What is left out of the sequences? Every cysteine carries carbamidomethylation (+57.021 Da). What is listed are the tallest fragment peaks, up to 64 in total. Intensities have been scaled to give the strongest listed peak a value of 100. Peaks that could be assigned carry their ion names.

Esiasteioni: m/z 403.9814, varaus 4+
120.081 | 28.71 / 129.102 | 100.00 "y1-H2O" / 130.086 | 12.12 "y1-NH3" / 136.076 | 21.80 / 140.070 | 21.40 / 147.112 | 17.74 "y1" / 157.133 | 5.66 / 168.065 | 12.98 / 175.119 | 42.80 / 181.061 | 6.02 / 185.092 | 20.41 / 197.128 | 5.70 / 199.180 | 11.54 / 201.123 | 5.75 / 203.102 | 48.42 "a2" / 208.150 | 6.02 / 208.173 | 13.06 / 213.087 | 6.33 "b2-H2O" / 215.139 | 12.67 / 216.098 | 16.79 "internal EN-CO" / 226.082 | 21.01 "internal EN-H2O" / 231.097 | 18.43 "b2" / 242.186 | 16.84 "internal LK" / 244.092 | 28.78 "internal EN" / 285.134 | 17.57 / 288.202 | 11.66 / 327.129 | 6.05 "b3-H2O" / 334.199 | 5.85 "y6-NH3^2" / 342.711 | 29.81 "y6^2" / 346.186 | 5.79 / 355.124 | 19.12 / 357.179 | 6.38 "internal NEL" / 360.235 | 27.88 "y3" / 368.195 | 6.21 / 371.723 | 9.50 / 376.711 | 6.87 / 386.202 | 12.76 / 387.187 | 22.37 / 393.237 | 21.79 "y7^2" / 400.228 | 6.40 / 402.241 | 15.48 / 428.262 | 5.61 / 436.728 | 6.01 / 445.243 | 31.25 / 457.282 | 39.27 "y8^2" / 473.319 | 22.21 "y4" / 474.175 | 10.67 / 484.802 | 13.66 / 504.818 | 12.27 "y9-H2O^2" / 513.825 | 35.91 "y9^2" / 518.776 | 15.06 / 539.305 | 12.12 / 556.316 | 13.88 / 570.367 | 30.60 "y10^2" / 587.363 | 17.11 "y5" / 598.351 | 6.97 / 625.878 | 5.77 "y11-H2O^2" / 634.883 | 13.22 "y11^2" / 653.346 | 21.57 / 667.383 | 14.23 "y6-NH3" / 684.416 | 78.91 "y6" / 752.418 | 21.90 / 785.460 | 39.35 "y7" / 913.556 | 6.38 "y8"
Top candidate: TENELLKTPNLGRK (confident, 99%)
Molecular formula: C69H121N21O23
Bond coverage: 11 of 13
Precursor neutral mass: 1611.896 Da
Residues the ladder does not order: T1-E2, G12-R13

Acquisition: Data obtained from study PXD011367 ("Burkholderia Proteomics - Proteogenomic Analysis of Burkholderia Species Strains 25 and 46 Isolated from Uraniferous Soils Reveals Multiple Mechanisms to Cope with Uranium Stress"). Sample origin: Burkholderia sp. H5.7(2011). The sample: strain: SRS-46; genome: SAMN08567954; material: cells; treatment: uranyl nitrate; dose: 1000 µM uranium; time: 1 day; medium: 4 M medium with 0.04% yeast extract. Peptides were generated by digestion with trypsin. For these measurements the instrument was Q Exactive.